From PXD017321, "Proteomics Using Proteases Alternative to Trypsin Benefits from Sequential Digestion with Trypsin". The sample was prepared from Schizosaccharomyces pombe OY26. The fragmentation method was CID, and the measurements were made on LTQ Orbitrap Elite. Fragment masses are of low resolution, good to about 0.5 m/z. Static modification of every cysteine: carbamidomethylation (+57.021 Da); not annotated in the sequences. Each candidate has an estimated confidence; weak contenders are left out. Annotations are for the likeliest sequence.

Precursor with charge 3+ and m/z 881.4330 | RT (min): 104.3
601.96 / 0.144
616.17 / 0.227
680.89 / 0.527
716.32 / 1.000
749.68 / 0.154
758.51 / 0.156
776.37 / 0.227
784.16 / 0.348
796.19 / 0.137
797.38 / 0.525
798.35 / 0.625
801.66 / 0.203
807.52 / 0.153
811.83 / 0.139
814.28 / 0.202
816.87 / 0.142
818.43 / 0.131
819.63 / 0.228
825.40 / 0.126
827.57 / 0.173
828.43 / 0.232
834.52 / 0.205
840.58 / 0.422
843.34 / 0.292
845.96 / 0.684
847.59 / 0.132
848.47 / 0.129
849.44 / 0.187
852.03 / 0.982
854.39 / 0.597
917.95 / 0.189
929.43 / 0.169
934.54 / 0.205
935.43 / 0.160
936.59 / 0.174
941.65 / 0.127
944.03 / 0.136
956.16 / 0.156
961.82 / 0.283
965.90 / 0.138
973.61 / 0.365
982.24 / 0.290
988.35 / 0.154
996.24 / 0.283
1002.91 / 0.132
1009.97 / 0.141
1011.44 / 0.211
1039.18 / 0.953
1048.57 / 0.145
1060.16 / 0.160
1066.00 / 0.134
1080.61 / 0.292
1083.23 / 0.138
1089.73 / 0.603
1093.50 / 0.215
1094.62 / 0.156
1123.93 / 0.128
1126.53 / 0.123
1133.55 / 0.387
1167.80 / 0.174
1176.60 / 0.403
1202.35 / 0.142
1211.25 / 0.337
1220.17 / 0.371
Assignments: 807.52 [y8] | 1048.57 [y10 +LK] | 1133.55 [y19^2] | 849.44 [b6] | 1093.50 [b8 +PF] | 716.32 [b11^2 +HEA] | 797.38 [b12^2 +Y] | 854.39 [b13^2 +L] | 917.95 [b14^2 +K] | 982.24 [b15^2 +Q] | 929.43 [b7-17] | 1094.62 [b8 isotope]
Putative peptide: DLFWRMPFHEAYLKQLTSSSNA isolated at M+1 - 0.45
Measured neutral mass: 2641.277 Da (M+1 peak)